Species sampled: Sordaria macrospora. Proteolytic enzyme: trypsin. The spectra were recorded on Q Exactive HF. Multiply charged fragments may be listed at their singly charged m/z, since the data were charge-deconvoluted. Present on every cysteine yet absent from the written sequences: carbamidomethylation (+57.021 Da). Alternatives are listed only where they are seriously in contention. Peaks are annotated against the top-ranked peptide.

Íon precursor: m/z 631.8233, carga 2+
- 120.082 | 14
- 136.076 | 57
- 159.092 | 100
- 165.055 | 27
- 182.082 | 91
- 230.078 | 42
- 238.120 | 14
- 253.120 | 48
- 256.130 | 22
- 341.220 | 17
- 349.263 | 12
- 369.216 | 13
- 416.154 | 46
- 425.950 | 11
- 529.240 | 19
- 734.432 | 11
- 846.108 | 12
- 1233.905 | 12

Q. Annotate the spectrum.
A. 182.08 = y1+ +Y, 253.12 = y2+ +A, 230.08 = b2+ +DN, 416.15 = b3+ +W, 529.24 = b4+ +I, 238.12 = int PSA-H2O, 256.13 = int PSA, 369.22 = int IPSA, 136.08 = Imm-Y, 159.09 = Imm-W

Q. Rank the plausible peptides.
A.
- DNWIIPSAIAY [99%]

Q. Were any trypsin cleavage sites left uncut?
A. The peptide contains none.

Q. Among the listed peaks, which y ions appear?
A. y1 and y2.

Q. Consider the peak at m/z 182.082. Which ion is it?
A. That's y1+ at m/z 182.082, in other words the last residue (Y), charge 1+.

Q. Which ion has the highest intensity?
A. The ion Imm-W gives the peak at m/z 159.092; it corresponds to the immonium ion of tryptophan.